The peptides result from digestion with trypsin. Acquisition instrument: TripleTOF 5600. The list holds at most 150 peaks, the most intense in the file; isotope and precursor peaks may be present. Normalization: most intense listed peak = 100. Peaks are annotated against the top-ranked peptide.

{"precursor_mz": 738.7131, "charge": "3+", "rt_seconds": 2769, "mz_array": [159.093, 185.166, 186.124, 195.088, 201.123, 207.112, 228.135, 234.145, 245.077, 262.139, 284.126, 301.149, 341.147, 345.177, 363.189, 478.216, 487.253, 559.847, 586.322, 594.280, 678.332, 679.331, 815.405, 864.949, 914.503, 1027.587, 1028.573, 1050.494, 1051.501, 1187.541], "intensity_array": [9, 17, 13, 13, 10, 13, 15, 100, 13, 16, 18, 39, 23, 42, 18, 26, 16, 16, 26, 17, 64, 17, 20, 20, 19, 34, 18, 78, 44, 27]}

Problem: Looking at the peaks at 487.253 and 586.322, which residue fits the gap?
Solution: The interval measures 99.069 and matches valine (V), residue mass 99.068.

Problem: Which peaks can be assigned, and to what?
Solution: 234.145 is y2 | 363.189 is y3 | 478.216 is y4 | 678.332 is y6 | 1050.494 is y10 | 1187.541 is y11 | 594.280 is y11++ | 186.124 is b2 | 301.149 is b3 | 487.253 is b5 | 586.322 is b6 | 914.503 is b10 | 1027.587 is b11 | 345.177 is y3-H2O | 284.126 is b3-NH3 | 195.088 is HG internal | 201.123 is VT internal | 228.135 is IGG internal | 245.077 is DE internal | 679.331 is y6 isotope | 1051.501 is y10 isotope

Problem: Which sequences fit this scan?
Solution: KGDSVVTIGGLHGTVDSIDESK
Conf.: 0.99

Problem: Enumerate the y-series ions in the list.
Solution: y2, y3, y4, y6, y10 and y11.

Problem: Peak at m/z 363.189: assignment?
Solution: You are looking at y3 at m/z 363.189, which corresponds to the last 3 residues (ESK), charge 1+.

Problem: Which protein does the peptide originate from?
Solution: Sec translocon accessory complex subunit YrbF (yrbF, O32052), residues 43 to 64.

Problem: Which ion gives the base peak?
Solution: The peak at m/z 234.145 is y2: the last 2 residues (SK), charge 1+.